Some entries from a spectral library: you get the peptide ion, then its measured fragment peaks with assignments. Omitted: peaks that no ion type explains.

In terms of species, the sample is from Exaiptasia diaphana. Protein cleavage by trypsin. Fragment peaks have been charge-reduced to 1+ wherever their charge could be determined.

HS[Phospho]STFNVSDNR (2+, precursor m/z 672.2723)
(1343.536,100) = parent;
(1206.472,10) = y10;
(1108.503,10) = y10-H3PO4;
(1055.382,8) = b9;
(1039.481,15) = y9;
(957.403,9) = b9-H3PO4;
(952.444,7) = y8;
(851.397,3) = y7;
(704.334,8) = y6;
(663.763,6) = parent-NH3++;
(663.270,6) = parent-H2O++;
(491.222,9) = y4;
(305.064,6) = b2;
(289.162,25) = y2;
(207.087,5) = b2-H3PO4;
(175.119,2) = y1;
(110.071,21) = H immonium
Match confidence: 99%

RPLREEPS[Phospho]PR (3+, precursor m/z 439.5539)
(1062.574,55) = y9-H3PO4;
(965.521,19) = y8-H3PO4;
(947.510,100) = b8-H3PO4;
(781.434,45) = b6;
(764.406,5) = b6-NH3;
(753.440,27) = a6;
(722.386,14) = internal PLREEP;
(635.366,13) = b5-NH3;
(523.350,8) = b4;
(506.323,7) = b4-NH3;
(367.247,5) = b3;
(326.700,3) = b5++;
(272.173,99) = y2;
(255.146,12) = y2-NH3;
(254.162,16) = b2;
(237.136,13) = b2-NH3;
(175.120,68) = y1;
(158.093,8) = y1-NH3;
(157.109,15) = y1-H2O;
(112.088,15) = R-NH3 immonium
Match confidence: 99%

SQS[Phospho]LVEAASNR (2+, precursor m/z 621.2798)
(928.488,50) = y9-H3PO4;
(859.470,23) = y8;
(746.382,53) = y7;
(729.350,2) = y7-NH3;
(647.313,100) = y6;
(629.301,6) = y6-H2O;
(518.269,34) = y5;
(447.232,9) = y4;
(398.205,13) = b4-H3PO4;
(383.097,3) = b3;
(376.195,6) = y3;
(285.120,50) = b3-H3PO4;
(272.136,4) = y2-NH3;
(216.099,23) = b2;
(199.072,4) = b2-NH3;
(175.120,6) = y1;
(158.093,2) = y1-NH3
Match confidence: 99%

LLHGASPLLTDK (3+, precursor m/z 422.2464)
(579.325,100) = b6;
(561.315,71) = b6-H2O;
(551.332,8) = a6;
(476.272,89) = y4;
(364.234,24) = b3;
(363.188,96) = y3;
(353.158,23) = internal HGAS;
(343.709,6) = y6++;
(338.693,35) = b7++;
(329.687,9) = b7-H2O++;
(262.140,89) = y2;
(238.639,7) = y4++;
(227.174,6) = b2;
(211.144,12) = internal PL;
(199.181,7) = a2;
(195.088,6) = internal HG;
(183.150,16) = internal PL-CO;
(147.113,52) = y1;
(130.087,54) = y1-NH3;
(129.103,55) = y1-H2O;
(110.072,61) = H immonium
Match confidence: 99%